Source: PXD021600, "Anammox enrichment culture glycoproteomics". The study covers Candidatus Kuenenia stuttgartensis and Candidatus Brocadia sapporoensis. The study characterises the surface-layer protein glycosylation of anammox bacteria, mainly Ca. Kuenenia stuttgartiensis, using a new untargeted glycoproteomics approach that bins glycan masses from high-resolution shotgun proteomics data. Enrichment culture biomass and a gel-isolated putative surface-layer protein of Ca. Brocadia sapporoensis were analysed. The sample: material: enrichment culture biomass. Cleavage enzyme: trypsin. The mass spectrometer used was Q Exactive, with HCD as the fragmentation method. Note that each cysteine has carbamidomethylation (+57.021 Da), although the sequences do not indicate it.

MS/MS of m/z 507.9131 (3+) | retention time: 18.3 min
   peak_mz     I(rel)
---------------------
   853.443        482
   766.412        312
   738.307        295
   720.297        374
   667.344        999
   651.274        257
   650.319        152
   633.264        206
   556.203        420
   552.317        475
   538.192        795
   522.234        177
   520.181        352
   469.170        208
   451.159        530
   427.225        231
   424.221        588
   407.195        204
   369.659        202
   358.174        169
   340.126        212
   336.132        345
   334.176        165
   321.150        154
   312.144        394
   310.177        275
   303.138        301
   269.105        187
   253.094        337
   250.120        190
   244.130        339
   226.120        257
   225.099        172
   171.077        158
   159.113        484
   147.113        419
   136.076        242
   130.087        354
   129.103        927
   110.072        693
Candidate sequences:
1. ESHDSISVDKNYK	near certain, 99%
Precursor mass error: +4.4 ppm
Organism: Kuenenia stuttgartiensis
Observed mass: 1520.717 Da
Order taken from the database: E1-D4
Fragment assignments: 667.34 -> y(5), 129.10 -> y(1)-H2O, 538.19 -> b(5)-H2O, 110.07 -> imm. H, 424.22 -> y(3), 451.16 -> b(4)-H2O, 853.44 -> y(7), 552.32 -> y(4), 556.20 -> b(5), 147.11 -> y(1), 130.09 -> y(1)-NH3, 336.13 -> b(3)-H2O, 244.13 -> int DK, 253.09 -> int HD, 766.41 -> y(6), 738.31 -> b(7)-H2O, 310.18 -> y(2), 651.27 -> b(6)-H2O, 136.08 -> imm. Y, 427.23 -> y(7)^2+, 340.13 -> int SHD, 469.17 -> b(4), 407.20 -> y(3)-NH3, 369.66 -> b(7)-H2O^2+, 225.10 -> int SH, 358.17 -> int DKN, 334.18 -> y(5)^2+, 650.32 -> y(5)-NH3